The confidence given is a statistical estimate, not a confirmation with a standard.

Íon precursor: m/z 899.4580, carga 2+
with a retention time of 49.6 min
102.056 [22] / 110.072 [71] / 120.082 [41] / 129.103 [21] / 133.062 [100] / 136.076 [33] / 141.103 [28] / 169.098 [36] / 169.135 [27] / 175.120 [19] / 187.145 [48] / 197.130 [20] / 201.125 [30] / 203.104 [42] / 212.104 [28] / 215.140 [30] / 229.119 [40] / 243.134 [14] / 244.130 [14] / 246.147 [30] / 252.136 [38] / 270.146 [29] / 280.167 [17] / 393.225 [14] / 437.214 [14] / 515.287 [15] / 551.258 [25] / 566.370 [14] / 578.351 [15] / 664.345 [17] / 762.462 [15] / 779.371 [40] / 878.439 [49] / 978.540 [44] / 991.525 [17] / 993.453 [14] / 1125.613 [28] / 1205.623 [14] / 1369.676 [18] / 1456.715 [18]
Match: LDISDEFSEAIK[+57.0215]AFR
Est. probability: 90%
Could also be: none found
Elemental formula: C80H124N20O27
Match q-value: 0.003
Source protein: EH domain-containing protein 4 (EHD4, Q9H223)
Observed mass: 1796.901 Da
Peak assignments:
102.056 [22] <imm E> / 110.072 [71] <unknown> / 120.082 [41] <imm F> / 129.103 [21] <unknown> / 133.062 [100] <unknown> / 136.076 [33] <unknown> / 141.103 [28] <unknown> / 169.098 [36] <unknown> / 169.135 [27] <unknown> / 175.120 [19] <y1> / 187.145 [48] <unknown> / 197.130 [20] <unknown> / 201.125 [30] <a2> / 203.104 [42] <unknown> / 212.104 [28] <unknown> / 215.140 [30] <unknown> / 229.119 [40] <b2> / 243.134 [14] <unknown> / 244.130 [14] <unknown> / 246.147 [30] <unknown> / 252.136 [38] <unknown> / 270.146 [29] <unknown> / 280.167 [17] <unknown> / 393.225 [14] <y3> / 437.214 [14] <unknown> / 515.287 [15] <unknown> / 551.258 [25] <unknown> / 566.370 [14] <unknown> / 578.351 [15] <y4> / 664.345 [17] <unknown> / 762.462 [15] <y6> / 779.371 [40] <unknown> / 878.439 [49] <unknown> / 978.540 [44] <y8> / 991.525 [17] <unknown> / 993.453 [14] <unknown> / 1125.613 [28] <y9> / 1205.623 [14] <unknown> / 1369.676 [18] <y11> / 1456.715 [18] <y12>

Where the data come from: Source organism: Homo sapiens. Sample details: strain: HEK293T; material: cell lysate; genotype: Flag empty vector; treatment: bait: none (Flag empty vector control); extract: anti-FLAG M2 immunoprecipitation, whole gel lane. Digestion enzyme: trypsin. The instrument was Q Exactive HF, and the fragmentation method was HCD.